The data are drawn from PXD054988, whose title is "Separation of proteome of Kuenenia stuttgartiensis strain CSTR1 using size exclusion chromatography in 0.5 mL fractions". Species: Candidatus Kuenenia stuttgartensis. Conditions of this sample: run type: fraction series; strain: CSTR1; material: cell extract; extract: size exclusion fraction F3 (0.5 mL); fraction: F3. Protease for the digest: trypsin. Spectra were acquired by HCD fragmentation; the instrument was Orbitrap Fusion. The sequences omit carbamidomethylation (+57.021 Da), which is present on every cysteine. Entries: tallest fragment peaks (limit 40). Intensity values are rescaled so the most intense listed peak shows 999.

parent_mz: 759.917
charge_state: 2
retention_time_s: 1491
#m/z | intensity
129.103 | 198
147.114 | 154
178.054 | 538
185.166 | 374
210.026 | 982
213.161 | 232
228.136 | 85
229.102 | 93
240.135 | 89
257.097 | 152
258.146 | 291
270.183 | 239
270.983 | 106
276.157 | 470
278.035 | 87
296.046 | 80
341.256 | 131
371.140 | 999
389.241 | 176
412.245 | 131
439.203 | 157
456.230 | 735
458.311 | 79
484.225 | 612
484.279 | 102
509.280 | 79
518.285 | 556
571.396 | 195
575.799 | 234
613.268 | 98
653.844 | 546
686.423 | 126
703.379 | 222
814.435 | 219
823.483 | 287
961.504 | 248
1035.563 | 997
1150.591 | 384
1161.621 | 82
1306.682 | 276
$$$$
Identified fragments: y9 1035.563; y9^2 518.285; y12^2 653.844; y10 1150.591; a2 185.166; y7 823.483; y12 1306.682; b3 270.183; y10^2 575.799; b2 213.161; y13^2 703.379; y5 571.396; y7^2 412.245; y6 686.423; b5 484.279; y9-18^2 509.280; y4 458.311
Suggested sequence: LVGVDPDHDIAVLR
Probability: 99%
Could also be: none
Modified residues: none
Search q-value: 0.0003
From protein: Serine protease-like protein (htrA_3, A0A2C9CIJ0)
Position in protein: 126-139
Order not fixed by the main ion series: P6-D7, A11-R14